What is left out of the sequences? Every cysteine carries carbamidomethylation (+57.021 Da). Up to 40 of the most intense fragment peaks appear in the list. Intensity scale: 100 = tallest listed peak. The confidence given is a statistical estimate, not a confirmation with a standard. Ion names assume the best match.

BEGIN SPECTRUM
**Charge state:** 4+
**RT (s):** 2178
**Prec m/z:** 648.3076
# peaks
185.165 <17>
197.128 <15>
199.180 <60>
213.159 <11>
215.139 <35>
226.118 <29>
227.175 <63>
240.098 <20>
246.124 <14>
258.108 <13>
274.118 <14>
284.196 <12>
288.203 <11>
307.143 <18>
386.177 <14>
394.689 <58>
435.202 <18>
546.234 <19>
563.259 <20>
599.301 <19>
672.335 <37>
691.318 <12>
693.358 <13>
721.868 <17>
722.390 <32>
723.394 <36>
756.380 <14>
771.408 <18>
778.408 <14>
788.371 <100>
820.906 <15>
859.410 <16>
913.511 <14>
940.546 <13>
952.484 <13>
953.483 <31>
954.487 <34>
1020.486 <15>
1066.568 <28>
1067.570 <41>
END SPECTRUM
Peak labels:
307.143,y2 +CK
435.202,y4 +GA
563.259,y5 +Q
691.318,y6 +Q
788.371,y7 +P
394.689,y7^2
859.410,y8 +A
693.358,b13^2
546.234,y5-NH3
386.177,y7-NH3^2
599.301,b11-H2O^2
215.139,a2
Match: EIKEISGYTHGIGWCAPQQGACK
Estimated probability: 90%
Explained intensity: 34%
Backbone bonds with an ion: 7 of 22
Observed mass: 2589.201 Da

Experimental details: Cleaved with trypsin. What were the spectra measured on? Q Exactive HF.